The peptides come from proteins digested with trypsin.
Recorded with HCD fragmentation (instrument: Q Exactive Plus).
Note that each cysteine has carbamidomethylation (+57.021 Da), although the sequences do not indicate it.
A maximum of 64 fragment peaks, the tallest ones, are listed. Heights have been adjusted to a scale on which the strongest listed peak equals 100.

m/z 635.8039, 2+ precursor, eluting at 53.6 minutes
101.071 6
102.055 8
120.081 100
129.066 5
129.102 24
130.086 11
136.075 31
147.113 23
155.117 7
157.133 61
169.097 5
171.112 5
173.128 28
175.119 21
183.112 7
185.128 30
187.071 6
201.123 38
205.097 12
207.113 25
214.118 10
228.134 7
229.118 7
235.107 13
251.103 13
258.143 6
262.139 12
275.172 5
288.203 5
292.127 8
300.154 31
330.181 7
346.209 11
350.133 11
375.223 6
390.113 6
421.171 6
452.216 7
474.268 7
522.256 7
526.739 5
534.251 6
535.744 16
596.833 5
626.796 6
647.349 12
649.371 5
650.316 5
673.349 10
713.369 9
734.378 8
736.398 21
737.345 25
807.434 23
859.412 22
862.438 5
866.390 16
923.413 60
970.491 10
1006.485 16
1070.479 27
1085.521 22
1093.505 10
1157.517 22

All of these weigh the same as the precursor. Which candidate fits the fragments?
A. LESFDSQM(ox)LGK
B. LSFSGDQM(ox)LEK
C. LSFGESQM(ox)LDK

Option C.

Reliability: 99%
Peak identities: 101.07: imm Q, 102.06: imm E, 120.08: imm F, 129.10: y1-H2O, 130.09: y1-NH3, 147.11: y1, 173.13: a2, 183.11: b2-H2O, 187.07: int(GE), 201.12: b2, 205.10: int(FG), 207.11: int(SF-CO), 229.12: int(LD), 235.11: int(SF), 262.14: y2, 292.13: int(SFG), 330.18: b3-H2O, 375.22: y3, 421.17: int(SFGE), 522.26: y4, 526.74: y9-H2O^2+, 534.25: b5, 535.74: y9^2+, 626.80: precursor-H2O^2+, 650.32: y5, 673.35: y6-CH4SO, 737.35: y6, 859.41: y8-CH4SO, 866.39: y7, 923.41: y8, 1006.49: y9-CH4SO, 1070.48: y9, 1157.52: y10